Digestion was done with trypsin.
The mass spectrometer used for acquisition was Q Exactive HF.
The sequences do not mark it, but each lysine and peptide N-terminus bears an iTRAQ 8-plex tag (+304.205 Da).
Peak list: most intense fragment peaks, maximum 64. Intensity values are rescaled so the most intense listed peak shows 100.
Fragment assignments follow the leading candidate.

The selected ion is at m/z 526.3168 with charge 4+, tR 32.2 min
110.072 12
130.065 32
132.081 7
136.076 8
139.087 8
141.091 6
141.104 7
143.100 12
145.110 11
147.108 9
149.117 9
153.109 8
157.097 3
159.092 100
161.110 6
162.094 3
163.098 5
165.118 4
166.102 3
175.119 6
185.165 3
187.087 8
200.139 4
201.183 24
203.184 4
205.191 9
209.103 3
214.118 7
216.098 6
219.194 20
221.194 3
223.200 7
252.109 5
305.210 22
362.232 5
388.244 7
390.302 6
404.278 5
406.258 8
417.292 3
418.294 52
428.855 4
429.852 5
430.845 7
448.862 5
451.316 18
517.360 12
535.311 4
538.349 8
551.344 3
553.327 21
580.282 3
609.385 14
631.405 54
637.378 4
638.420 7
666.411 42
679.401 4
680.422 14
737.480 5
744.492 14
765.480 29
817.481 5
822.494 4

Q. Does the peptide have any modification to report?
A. The answer is no.

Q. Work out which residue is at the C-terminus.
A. Lysine, i.e. K.

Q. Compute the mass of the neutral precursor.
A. In daltons, 2101.238, from (m/z − 1.00728) × 4.

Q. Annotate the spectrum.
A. y1 +K 451.316 | y2 +S 538.349 | y3 +A 609.385 | y4 +A 680.422 | y5 +H 817.481 | b1 +I 418.294 | b2 +V 517.360 | b3 +N 631.405 | b4 +I 744.492 | a1 390.302 | internal SGA 216.098 | imm H 110.072 | tag ion 305.210

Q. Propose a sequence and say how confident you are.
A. {"IVNIVSGALNHAASK": "secure"}